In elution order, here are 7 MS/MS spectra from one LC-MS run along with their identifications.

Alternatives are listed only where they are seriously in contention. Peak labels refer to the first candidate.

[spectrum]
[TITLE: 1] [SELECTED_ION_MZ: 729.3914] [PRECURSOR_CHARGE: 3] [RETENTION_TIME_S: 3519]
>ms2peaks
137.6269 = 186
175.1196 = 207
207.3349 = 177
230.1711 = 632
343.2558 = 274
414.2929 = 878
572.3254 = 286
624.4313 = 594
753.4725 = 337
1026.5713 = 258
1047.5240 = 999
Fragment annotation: 175.12 (y1 +R), 1047.52 (y9), 343.26 (b1 +[+229.1629]-I), 414.29 (b2 +A), 624.43 (b4 +PL), 753.47 (b5 +E), 1026.57 (b8 +EGS), 230.17 (tag ion)
Match: [+229.1629]-IAPLEEGSLPYNVAEAQR
Chance of being right: 0.90
Alternatives: nothing close
Precursor mass error: -2.7 ppm
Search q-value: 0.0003
Stretches of unproven order: P3-L4, E6-S8, P10-Q17

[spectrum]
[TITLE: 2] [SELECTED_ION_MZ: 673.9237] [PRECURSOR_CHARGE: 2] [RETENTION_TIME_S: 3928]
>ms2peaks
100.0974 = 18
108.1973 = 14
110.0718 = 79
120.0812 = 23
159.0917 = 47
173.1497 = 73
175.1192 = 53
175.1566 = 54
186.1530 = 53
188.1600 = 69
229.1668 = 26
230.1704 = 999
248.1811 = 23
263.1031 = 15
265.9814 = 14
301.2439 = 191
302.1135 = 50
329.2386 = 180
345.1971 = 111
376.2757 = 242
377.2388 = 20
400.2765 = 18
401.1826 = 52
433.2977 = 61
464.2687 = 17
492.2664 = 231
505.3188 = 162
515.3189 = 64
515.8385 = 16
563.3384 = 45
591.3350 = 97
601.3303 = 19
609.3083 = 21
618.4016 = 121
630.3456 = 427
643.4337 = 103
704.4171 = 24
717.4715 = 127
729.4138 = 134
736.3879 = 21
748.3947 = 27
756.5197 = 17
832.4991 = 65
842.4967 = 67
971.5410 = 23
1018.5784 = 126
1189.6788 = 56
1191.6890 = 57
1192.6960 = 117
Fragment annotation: 376.28 (y1 +K[+229.1629]), 433.30 (y2 +G), 643.43 (y4 +PI), 756.52 (y5 +I), 345.20 (b1 +[+229.1629]-D), 492.27 (b2 +F), 591.34 (b3 +V), 704.42 (b4 +I), 464.27 (a2), 563.34 (a3), 120.08 (imm F), 230.17 (tag ion)
Match: [+229.1629]-DFVIPIGK[+229.1629]
Chance of being right: 0.99
Alternatives: nothing close
Precursor mass error: -3.5 ppm
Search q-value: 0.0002
Stretches of unproven order: P5-I6
Probable co-eluting peptide: [+229.1629]-VWDVIEK[+229.1629] (2+), giving 505.32 (y2), 515.32 (b2), 618.40 (y3), 630.35 (b3), 717.47 (y4), 729.41 (b4), 832.50 (y5), 842.50 (b5), 971.54 (b6), 1018.58 (y6)

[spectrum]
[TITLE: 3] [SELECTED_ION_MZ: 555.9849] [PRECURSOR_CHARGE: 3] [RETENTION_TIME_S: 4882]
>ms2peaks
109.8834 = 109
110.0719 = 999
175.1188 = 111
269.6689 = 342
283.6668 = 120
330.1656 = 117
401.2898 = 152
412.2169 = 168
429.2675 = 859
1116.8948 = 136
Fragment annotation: 175.12 (y1 +R), 401.29 (y3 +LL), 429.27 (b2 +[+229.1629]-AQ), 283.67 (b3++ +H), 412.22 (b6++ +AAD), 330.17 (int ITD), 110.07 (imm H)
Match: [+229.1629]-AQHAADIITDLLR
Chance of being right: 0.90
Alternatives: nothing close
Precursor mass error: -5.0 ppm
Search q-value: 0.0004
Stretches of unproven order: A1-Q2, A4-D6, I7-D10

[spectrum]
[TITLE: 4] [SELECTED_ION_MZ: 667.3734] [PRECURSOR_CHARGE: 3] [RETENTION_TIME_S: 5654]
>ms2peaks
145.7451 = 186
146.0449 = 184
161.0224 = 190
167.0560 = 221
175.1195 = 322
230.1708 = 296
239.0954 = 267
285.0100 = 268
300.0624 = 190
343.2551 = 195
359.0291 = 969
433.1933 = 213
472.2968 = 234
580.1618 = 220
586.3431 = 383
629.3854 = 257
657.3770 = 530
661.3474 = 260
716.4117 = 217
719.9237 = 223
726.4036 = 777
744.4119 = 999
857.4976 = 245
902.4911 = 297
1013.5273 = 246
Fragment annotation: 175.12 (y1 +R), 661.35 (y5), 902.49 (y7 +QL), 343.26 (b1 +[+229.1629]-L), 472.30 (b2 +E), 586.34 (b3 +N), 657.38 (b4 +A), 744.41 (b5 +S), 857.50 (b6 +I), 1013.53 (y8-NH3), 726.40 (b5-H2O), 629.39 (a4), 716.41 (a5), 230.17 (tag ion)
Match: [+229.1629]-LENASIIQQLQMNLR
Chance of being right: 0.99
Alternatives: nothing close
Precursor mass error: -5.2 ppm
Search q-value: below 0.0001
Stretches of unproven order: I7-Q8, Q9-L10, Q11-L14

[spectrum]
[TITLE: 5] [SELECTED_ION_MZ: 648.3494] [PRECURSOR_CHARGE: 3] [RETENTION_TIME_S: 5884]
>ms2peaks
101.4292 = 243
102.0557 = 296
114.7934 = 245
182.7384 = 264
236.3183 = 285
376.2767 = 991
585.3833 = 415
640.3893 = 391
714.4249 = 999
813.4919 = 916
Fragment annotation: 376.28 (y1 +K[+229.1629]), 640.39 (y3 +TY), 585.38 (b3 +[+229.1629]-ILE), 714.42 (b4 +E), 813.49 (b5 +V), 102.06 (imm E)
Match: [+229.1629]-ILEEVMETETYK[+229.1629]
Chance of being right: 0.90
Alternatives: nothing close
Precursor mass error: -5.7 ppm
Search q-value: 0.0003
Stretches of unproven order: I1-E3, M6-E9, T10-Y11

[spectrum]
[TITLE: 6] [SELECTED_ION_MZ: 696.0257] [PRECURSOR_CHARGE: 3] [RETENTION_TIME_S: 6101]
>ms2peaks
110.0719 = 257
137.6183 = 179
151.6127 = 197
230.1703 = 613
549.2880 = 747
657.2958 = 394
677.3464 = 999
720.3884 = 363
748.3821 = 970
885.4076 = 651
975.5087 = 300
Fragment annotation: 657.30 (y5), 885.41 (y7 +LD), 549.29 (b3 +[+229.1629]-GFD), 677.35 (b4 +Q), 748.38 (b5 +A), 975.51 (b7 +IN), 720.39 (a5), 110.07 (imm H), 230.17 (tag ion)
Match: [+229.1629]-GFDQAINLILDESHER
Chance of being right: 0.90
Alternatives: nothing close
Precursor mass error: -6.8 ppm
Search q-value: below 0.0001
Stretches of unproven order: G1-D3, I6-N7, L10-D11, E12-R16

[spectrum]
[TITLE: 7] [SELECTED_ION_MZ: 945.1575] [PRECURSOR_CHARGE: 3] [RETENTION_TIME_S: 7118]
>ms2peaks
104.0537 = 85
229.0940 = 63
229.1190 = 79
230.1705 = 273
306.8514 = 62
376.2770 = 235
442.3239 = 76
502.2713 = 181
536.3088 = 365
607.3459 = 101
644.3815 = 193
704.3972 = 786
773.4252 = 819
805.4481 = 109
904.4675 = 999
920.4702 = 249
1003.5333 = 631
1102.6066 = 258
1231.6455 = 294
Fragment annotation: 376.28 (y1 +K[+229.1629]), 536.31 (y2 +C[+57.0215]), 607.35 (y3 +A), 704.40 (y4 +P), 805.45 (y5 +T), 920.47 (y6 +D), 442.32 (b2 +[+229.1629]-LV), 644.38 (b4 +SD), 773.43 (b5 +E), 904.47 (b6 +M), 1003.53 (b7 +V), 1102.61 (b8 +V), 1231.65 (b9 +E), 229.09 (int NN), 229.12 (int VE), 104.05 (imm M), 230.17 (tag ion)
Match: [+229.1629]-LVSDEMVVELIDNNLDTPAC[+57.0215]K[+229.1629]
Chance of being right: 0.99
Alternatives: nothing close
Precursor mass error: -5.2 ppm
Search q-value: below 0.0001
Stretches of unproven order: L1-V2, S3-D4, L10-L15

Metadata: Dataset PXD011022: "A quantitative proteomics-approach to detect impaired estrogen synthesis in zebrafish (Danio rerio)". Sample from Danio rerio. Sample conditions: material: testis; time: 21 days exposure. Digestion of the proteins employed trypsin. The instrument in this experiment was Q Exactive.